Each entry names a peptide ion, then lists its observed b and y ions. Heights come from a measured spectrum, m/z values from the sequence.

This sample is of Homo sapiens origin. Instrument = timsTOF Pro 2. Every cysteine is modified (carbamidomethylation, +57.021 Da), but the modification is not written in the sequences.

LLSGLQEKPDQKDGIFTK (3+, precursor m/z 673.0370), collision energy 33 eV
1148.595 [12] y10
1081.589 [36] b10
952.510 [47] y17++
935.999 [91] b17++
895.968 [100] y16++
852.452 [55] y15++
767.399 [35] y13++
741.414 [29] b7
703.370 [31] y12++
638.848 [34] y11++
565.334 [39] y5
541.298 [39] b10++
248.160 [67] y2

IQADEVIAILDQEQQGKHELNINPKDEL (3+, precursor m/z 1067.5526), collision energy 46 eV
1480.254 [68] y26++
1322.701 [40] y23++
1273.167 [35] y22++
1216.624 [17] y21++
1124.564 [55] y19++
1068.022 [100] y18++
840.446 [35] b8
769.409 [7] b7
656.325 [29] b6
601.319 [8] y5
557.257 [54] b5
428.214 [52] b4

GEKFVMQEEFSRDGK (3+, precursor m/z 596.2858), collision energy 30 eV
1226.547 [29] y10
1095.506 [27] y9
1078.487 [20] b9
967.448 [95] y8
949.445 [22] b8
838.405 [52] y7
820.872 [65] b14++
820.402 [30] b7
800.893 [92] y13++
792.362 [52] b13++
736.846 [45] y12++
709.363 [75] y6
692.344 [36] b6
663.311 [80] y11++
613.777 [65] y10++
613.282 [25] b10++
562.294 [96] y5
561.303 [49] b5
548.257 [33] y9++
539.747 [46] b9++
484.228 [35] y8++
475.262 [26] y4
475.226 [38] b8++
462.235 [51] b4
419.706 [35] y7++
410.705 [35] b7++
355.185 [100] y6++
346.675 [47] b6++
319.161 [52] y3
315.166 [39] b3
204.134 [40] y2

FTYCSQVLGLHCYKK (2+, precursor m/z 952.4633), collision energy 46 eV
1332.709 [100] y11
1117.619 [94] y9
1018.550 [97] y8
905.466 [66] y7
886.376 [65] b7
848.445 [97] y6
735.361 [71] y5
598.302 [87] y4
572.217 [96] b4

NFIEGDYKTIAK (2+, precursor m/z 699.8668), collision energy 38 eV
1181.584 [25] b10
1137.615 [60] y10
1068.500 [32] b9
1024.531 [100] y9
895.488 [77] y8
839.357 [15] b7
838.467 [67] y7
723.440 [35] y6
676.294 [52] b6
560.377 [48] y5
504.245 [28] b4
432.282 [25] y4
375.203 [49] b3
262.119 [47] b2

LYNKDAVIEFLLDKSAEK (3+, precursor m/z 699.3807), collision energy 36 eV
1419.788 [8] b12
1292.710 [48] y11
1193.620 [48] b10
1179.626 [57] y10
1050.583 [77] y9
1046.552 [47] b9
917.509 [54] b8
910.993 [59] b16++
910.494 [70] y16++
903.515 [56] y8
853.472 [80] y15++
804.425 [40] b7
790.430 [88] y7
789.425 [60] y14++
767.911 [88] b13++
731.911 [63] y13++
705.357 [77] b6
696.393 [70] y12++
677.346 [72] y6
634.320 [50] b5
597.314 [87] b10++
562.320 [22] y5
525.795 [86] y9++
523.779 [74] b9++
519.293 [47] b4
452.261 [68] y8++
434.225 [75] y4
317.663 [100] b5++
276.155 [43] y2